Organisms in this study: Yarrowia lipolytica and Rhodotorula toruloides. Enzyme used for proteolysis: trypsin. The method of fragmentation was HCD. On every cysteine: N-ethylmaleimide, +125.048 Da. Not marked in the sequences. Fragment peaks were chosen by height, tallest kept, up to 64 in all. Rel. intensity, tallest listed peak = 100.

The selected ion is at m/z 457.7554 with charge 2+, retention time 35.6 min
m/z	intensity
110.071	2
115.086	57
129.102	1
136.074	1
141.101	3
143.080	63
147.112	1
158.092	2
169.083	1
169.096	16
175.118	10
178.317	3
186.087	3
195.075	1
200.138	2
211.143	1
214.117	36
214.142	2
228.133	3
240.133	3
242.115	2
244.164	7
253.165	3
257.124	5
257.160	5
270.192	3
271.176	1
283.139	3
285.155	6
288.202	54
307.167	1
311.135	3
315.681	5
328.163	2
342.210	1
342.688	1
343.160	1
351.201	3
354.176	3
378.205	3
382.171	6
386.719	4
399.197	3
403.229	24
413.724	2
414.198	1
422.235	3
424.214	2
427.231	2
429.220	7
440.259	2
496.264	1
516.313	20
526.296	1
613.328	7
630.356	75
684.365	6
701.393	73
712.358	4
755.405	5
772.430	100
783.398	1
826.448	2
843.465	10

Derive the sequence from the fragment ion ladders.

Charge 2+ and m/z 457.7554 put the neutral mass of the precursor at 913.496 Da.

y series, read from the C-terminus, starting from water plus a proton (19.018):
y1 175.118: +156.100 = R
y2 288.202: +113.084 = L/I
y3 403.229: +115.027 = D
y4 516.313: +113.084 = L/I
y5 630.356: +114.043 = N
y6 701.393: +71.037 = A
y7 772.430: +71.037 = A
y8 843.465: +71.035 = A
From the final y ion to the whole peptide (MH+): 71.04 = A

Start at 1.007 (a proton) and follow the b series from the N-terminus:
b2 143.080: +142.073 = perhaps A + A
b3 214.117: +71.037 = A
b4 285.155: +71.038 = A
b5 399.197: +114.042 = N

The peptide matched here is AAAANLDLR; its mass is calculated as 913.498 Da. The masses do not tell L from I, so that choice is not read from the ladders.

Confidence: 0.99
What each peak is: y1 at 175.118, y2 at 288.202, y3 at 403.229, y4 at 516.313, y5 at 630.356, y5²⁺ at 315.681, y6 at 701.393, y6²⁺ at 351.201, y7 at 772.430, y7²⁺ at 386.719, y8 at 843.465, y8²⁺ at 422.235, b2 at 143.080, b3 at 214.117, b4 at 285.155, b5 at 399.197, y1-NH3 at 158.092, y2-H2O at 270.192, y2-NH3 at 271.176, y5-NH3 at 613.328, y5-NH3²⁺ at 307.167, y6-NH3 at 684.365, y6-NH3²⁺ at 342.688, y7-NH3 at 755.405, y7-NH3²⁺ at 378.205, y8-NH3²⁺ at 413.724, b5-NH3 at 382.171, a2 at 115.086, a4 at 257.160, int. AN at 186.087, int. NL-CO at 200.138, int. NL at 228.133, int. AAN at 257.124, int. AAAN at 328.163, int. NLD at 343.160, int. ANLD at 414.198